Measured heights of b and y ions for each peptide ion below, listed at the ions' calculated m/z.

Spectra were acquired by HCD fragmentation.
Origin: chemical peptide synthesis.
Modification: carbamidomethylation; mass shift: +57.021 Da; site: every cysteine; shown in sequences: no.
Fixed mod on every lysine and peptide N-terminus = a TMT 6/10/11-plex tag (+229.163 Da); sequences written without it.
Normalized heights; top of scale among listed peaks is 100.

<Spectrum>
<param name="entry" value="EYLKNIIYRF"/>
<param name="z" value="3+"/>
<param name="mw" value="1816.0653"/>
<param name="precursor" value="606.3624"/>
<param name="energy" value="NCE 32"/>
<moz>166.086 359.213 485.251 496.813 522.276 553.834 591.863 598.335 610.376 635.360 648.406 666.918 711.419 729.937 748.450 825.462</moz>
<RelativeIntensity>10.00 16.00 5.00 26.00 9.00 64.99 11.00 13.00 100.00 7.00 16.00 96.00 6.00 46.00 40.99 11.00</RelativeIntensity>
<label>"y1" "b1" "y3" "b4^2+" "b2" "b5^2+" "y7^2+" "y4" "b6^2+" "b3" "y8^2+" "b7^2+" "y5" "y9^2+" "b8^2+" "y6"</label>
</Spectrum>

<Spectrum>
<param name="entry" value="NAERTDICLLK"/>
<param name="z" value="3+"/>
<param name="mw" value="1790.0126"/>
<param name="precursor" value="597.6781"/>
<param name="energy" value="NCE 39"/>
<moz>344.213 350.701 376.276 401.224 415.250 458.738 489.360 515.280 544.293 595.295 602.444 624.371 651.837 688.892 708.379 724.411 762.474 875.559 916.469 990.586 1091.633 1302.667 1415.751</moz>
<RelativeIntensity>9.47 10.53 47.36 3.16 8.42 100.00 42.11 4.21 14.73 18.95 23.16 8.42 11.58 1.05 9.47 5.26 18.95 17.90 4.21 2.11 2.11 1.05 1.05</RelativeIntensity>
<label>"b1" "b4^2+" "y1" "b5^2+" "b2" "b6^2+" "y2" "b7^2+" "b3" "b8^2+" "y3" "y8^2+" "b9^2+" "y9^2+" "b10^2+" "y10^2+" "y4" "y5" "b6" "y6" "y7" "b9" "b10"</label>
</Spectrum>

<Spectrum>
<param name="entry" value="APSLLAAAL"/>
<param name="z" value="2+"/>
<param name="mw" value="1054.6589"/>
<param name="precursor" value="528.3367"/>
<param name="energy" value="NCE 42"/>
<moz>132.102 203.139 301.207 485.292 571.381 598.376 711.460 782.497 853.534</moz>
<RelativeIntensity>8.00 8.00 12.00 14.00 2.00 100.00 34.01 13.00 3.00</RelativeIntensity>
<label>"y1" "y2" "b1" "b3" "y6" "b4" "b5" "b6" "b7"</label>
</Spectrum>

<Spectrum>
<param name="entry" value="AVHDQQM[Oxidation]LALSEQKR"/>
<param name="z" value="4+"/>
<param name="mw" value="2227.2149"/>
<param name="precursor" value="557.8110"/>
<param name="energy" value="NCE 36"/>
<moz>175.119 266.692 269.171 301.207 326.684 330.721 390.714 395.243 400.276 438.759 454.743 495.301 526.294 528.261 530.819 537.335 584.803 587.361 610.323 620.321 652.362 660.435 660.879 724.908 780.420 788.938 846.451 876.510 908.479 989.594 1060.631 1173.715</moz>
<RelativeIntensity>14.44 1.11 51.12 17.77 86.67 15.55 79.98 5.55 79.98 16.66 57.76 42.21 3.33 28.88 95.56 39.99 8.89 100.00 3.33 6.67 57.76 1.11 31.10 18.88 23.33 6.67 5.55 6.67 4.44 4.44 4.44 2.22</RelativeIntensity>
<label>"y1" "y2^2+" "b3^2+" "b1" "b4^2+" "y3^2+" "b5^2+" "y4^2+" "b2" "y5^2+" "b6^2+" "y6^2+" "y11^3+" "b7^2+" "y7^2+" "b3" "b8^2+" "y8^2+" "y13^3+" "b9^2+" "b4" "y3" "y9^2+" "y10^2+" "b5" "y11^2+" "y12^2+" "y5" "b6" "y6" "y7" "y8"</label>
</Spectrum>

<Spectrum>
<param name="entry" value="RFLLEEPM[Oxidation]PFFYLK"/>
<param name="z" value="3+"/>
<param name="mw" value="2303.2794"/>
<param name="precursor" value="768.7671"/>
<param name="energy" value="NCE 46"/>
<moz>193.639 267.173 323.716 376.276 380.258 386.271 444.779 489.360 509.300 533.340 557.827 631.344 646.424 652.423 759.508 799.492 888.550 946.560 1017.593 1043.613 1114.646</moz>
<RelativeIntensity>10.00 8.00 13.00 100.00 15.00 24.00 62.01 68.02 49.00 9.00 79.00 3.00 16.00 50.00 17.00 33.01 37.01 8.00 27.00 10.00 6.00</RelativeIntensity>
<label>"b1^2+" "b2^2+" "b3^2+" "y1" "b4^2+" "b1" "b5^2+" "y2" "b6^2+" "b2" "b7^2+" "b8^2+" "b3" "y3" "b4" "y4" "b5" "y5" "b6" "y6" "b7"</label>
</Spectrum>

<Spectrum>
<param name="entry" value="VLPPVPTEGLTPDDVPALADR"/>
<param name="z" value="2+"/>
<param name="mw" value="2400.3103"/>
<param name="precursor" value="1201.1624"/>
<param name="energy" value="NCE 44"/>
<moz>175.119 290.146 329.239 361.183 442.323 474.267 539.375 545.304 642.357 735.497 741.425 856.452 1068.532 1169.580 1282.664 1339.685 1666.828</moz>
<RelativeIntensity>32.01 3.00 100.00 3.00 39.99 5.00 5.00 3.00 17.00 3.00 50.98 17.00 8.00 2.00 1.00 3.00 2.00</RelativeIntensity>
<label>"y1" "y2" "b1" "y3" "b2" "y4" "b3" "y5" "y6" "b5" "y7" "y8" "y10" "y11" "y12" "y13" "y16"</label>
</Spectrum>

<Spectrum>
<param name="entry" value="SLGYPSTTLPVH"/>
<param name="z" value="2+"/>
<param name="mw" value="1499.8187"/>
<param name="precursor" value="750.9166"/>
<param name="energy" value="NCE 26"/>
<moz>156.077 255.145 317.202 334.192 352.198 430.286 465.282 487.308 566.330 650.371 747.424 834.456 851.462 935.504 1036.551 1071.547 1149.635 1184.631 1246.688 1345.756</moz>
<RelativeIntensity>58.01 3.00 2.00 3.00 85.99 4.00 5.00 3.00 13.00 28.00 1.00 5.00 7.00 8.00 33.01 2.00 100.00 2.00 2.00 42.99</RelativeIntensity>
<label>"y1" "y2" "b1" "y6^2+" "y3" "b2" "y4" "b3" "y5" "b4" "b5" "b6" "y8" "b7" "b8" "y10" "b9" "y11" "b10" "b11"</label>
</Spectrum>

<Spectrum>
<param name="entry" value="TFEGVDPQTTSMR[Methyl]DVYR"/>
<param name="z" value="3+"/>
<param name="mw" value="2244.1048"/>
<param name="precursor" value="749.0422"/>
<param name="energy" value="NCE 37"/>
<moz>175.119 331.218 338.182 437.251 478.286 552.278 607.329 664.350 684.340 763.419 819.899 878.446 884.420 904.938 957.954 1036.004</moz>
<RelativeIntensity>12.00 6.00 2.00 13.00 4.00 3.00 7.00 12.00 100.00 7.00 2.00 42.99 2.00 5.00 2.00 2.00</RelativeIntensity>
<label>"y1" "b1" "y2" "y3" "b2" "y4" "b3" "b4" "y11^2+" "b5" "y14^2+" "b6" "y15^2+" "b14^2+" "y16^2+" "b16^2+"</label>
</Spectrum>

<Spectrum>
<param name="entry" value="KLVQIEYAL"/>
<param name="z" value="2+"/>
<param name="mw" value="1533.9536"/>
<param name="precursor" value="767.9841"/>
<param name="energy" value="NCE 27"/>
<moz>203.139 366.202 464.323 495.245 520.865 585.387 587.428 666.918 700.512 702.437 799.581 927.639 1040.723 1169.766</moz>
<RelativeIntensity>2.00 3.00 10.00 1.00 16.00 60.01 2.00 87.01 1.00 100.00 3.00 3.00 3.00 4.00</RelativeIntensity>
<label>"y2" "y3" "b4^2+" "y4" "b5^2+" "b6^2+" "b1" "b7^2+" "b2" "b8^2+" "b3" "b4" "b5" "b6"</label>
</Spectrum>

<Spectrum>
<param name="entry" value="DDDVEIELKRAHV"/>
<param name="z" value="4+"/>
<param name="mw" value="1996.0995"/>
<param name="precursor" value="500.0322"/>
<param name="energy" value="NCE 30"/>
<moz>118.086 255.145 318.213 345.197 361.228 398.922 420.274 441.936 460.224 474.959 476.816 482.283 541.338 557.982 575.251 581.661 597.880 627.347 662.401 674.319 711.935 803.362</moz>
<RelativeIntensity>2.00 2.00 1.00 2.00 2.00 15.00 4.00 8.00 10.00 4.00 20.00 1.00 68.02 2.00 100.00 4.00 100.00 17.00 77.00 37.01 2.00 21.00</RelativeIntensity>
<label>"y1" "y2" "y6^3+" "b1" "y7^3+" "y8^3+" "y5^2+" "y9^3+" "b2" "y10^3+" "y6^2+" "y4" "y7^2+" "b10^3+" "b3" "b11^3+" "y8^2+" "b12^3+" "y9^2+" "b4" "y10^2+" "b5"</label>
</Spectrum>

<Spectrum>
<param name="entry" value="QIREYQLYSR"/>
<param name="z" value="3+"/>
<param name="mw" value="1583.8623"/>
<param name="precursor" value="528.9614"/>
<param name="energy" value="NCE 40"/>
<moz>175.119 213.111 262.151 314.211 358.229 378.732 425.214 460.264 471.313 524.293 538.298 557.786 580.835 614.328 662.367 666.357 705.883 829.420 919.520 958.463 1047.578 1160.662 1227.648</moz>
<RelativeIntensity>68.99 2.00 21.00 23.00 68.99 14.00 43.99 17.00 33.01 100.00 49.00 5.00 39.99 13.00 15.00 34.01 17.00 33.01 5.00 29.00 12.00 6.00 2.00</RelativeIntensity>
<label>"y1" "y3^2+" "y2" "b3^2+" "b1" "b4^2+" "y3" "b5^2+" "b2" "b6^2+" "y4" "y8^2+" "b7^2+" "y9^2+" "b8^2+" "y5" "b9^2+" "y6" "b5" "y7" "b6" "b7" "y9"</label>
</Spectrum>

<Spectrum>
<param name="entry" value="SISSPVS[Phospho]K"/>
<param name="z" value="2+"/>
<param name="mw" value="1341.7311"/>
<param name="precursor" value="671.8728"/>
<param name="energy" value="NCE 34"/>
<moz>317.202 376.276 430.286 517.318 543.274 604.350 739.395 800.472</moz>
<RelativeIntensity>87.99 72.02 66.99 62.01 4.00 100.00 5.00 16.00</RelativeIntensity>
<label>"b1" "y1" "b2" "b3" "y2" "b4" "y4" "b6"</label>
</Spectrum>

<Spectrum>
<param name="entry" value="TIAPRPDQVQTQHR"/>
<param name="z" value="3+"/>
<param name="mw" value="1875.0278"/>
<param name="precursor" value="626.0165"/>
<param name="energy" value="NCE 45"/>
<moz>175.119 312.178 331.218 384.750 444.302 490.790 515.339 541.284 554.819 604.353 668.383 669.343 718.907 768.411 773.416 896.470 980.573 1011.497 1108.549 1207.700</moz>
<RelativeIntensity>100.00 13.00 35.01 11.00 50.00 37.01 58.98 12.00 15.00 3.00 9.00 17.00 4.00 11.00 4.00 26.00 7.00 6.00 25.00 4.00</RelativeIntensity>
<label>"y1" "y2" "b1" "b5^2+" "b2" "b7^2+" "b3" "y4" "b8^2+" "b9^2+" "b10^2+" "y5" "b11^2+" "y6" "y13^2+" "y7" "b7" "y8" "y9" "b9"</label>
</Spectrum>

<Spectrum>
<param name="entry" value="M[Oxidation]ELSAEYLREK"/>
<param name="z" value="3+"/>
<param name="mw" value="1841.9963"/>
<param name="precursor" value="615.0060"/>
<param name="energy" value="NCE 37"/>
<moz>253.163 331.213 376.276 377.206 387.755 469.287 505.318 506.248 533.808 569.327 612.843 619.332 661.419 669.385 706.364 733.906 774.503 777.401 906.444 937.567 1069.507 1137.646 1224.679 1337.763</moz>
<RelativeIntensity>5.00 5.00 41.99 6.00 8.00 100.00 62.99 7.00 5.00 18.99 20.00 4.00 3.00 41.99 7.00 58.01 3.00 11.00 20.00 4.00 5.00 4.00 7.00 2.00</RelativeIntensity>
<label>"y2^2+" "y3^2+" "y1" "b1" "y4^2+" "y5^2+" "y2" "b2" "y6^2+" "y7^2+" "y8^2+" "b3" "y3" "y9^2+" "b4" "y10^2+" "y4" "b5" "b6" "y5" "b7" "y7" "y8" "y9"</label>
</Spectrum>